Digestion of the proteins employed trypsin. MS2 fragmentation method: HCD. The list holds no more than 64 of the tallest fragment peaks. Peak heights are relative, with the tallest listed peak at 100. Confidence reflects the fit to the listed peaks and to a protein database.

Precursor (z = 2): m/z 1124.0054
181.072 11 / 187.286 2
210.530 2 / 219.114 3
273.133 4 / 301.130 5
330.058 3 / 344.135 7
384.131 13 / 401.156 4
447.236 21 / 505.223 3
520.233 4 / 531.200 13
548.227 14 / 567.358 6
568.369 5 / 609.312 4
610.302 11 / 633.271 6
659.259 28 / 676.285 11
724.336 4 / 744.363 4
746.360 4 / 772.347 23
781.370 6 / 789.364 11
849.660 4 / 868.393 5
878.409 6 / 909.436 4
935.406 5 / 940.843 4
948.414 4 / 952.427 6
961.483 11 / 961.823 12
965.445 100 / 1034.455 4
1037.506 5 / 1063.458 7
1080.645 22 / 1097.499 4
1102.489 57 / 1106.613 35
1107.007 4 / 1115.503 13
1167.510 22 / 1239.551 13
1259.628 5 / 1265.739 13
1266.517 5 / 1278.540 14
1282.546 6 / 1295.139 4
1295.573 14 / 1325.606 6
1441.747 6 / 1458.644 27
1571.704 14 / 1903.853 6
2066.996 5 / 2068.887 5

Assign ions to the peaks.
447.236 is y4 | 610.302 is y5 +Y | 724.336 is y6 +N | 781.370 is y7 +G | 868.393 is y8 +S | 965.445 is y9 +P | 1295.573 is y12 +QSD | 1458.644 is y13 +Y | 1571.704 is y14 +L | 1903.853 is y17 +GFQ | 181.072 is b1 +(carb)-H | 344.135 is b2 +Y | 401.156 is b3 +G | 548.227 is b4 +F | 676.285 is b5 +Q | 789.364 is b6 +L | 952.427 is b7 +Y | 1167.510 is b9 +QS | 1282.546 is b10 +D | 948.414 is y9-NH3 | 1278.540 is y12-NH3 | 659.259 is b5-NH3 | 772.347 is b6-NH3 | 935.406 is b7-NH3 | 1063.458 is b8-NH3 | 633.271 is b10-NH3(2+) | 520.233 is a4 | 1115.503 is precursor-NH3(2+) | 301.130 is int GGW

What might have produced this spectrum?
* (carb)-HYGFQLYQSDPSGNYGGWK - 0.99

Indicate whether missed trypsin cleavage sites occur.
None.

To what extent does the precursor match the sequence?
A theoretical m/z of 1123.9981 puts the error at +6.5 ppm.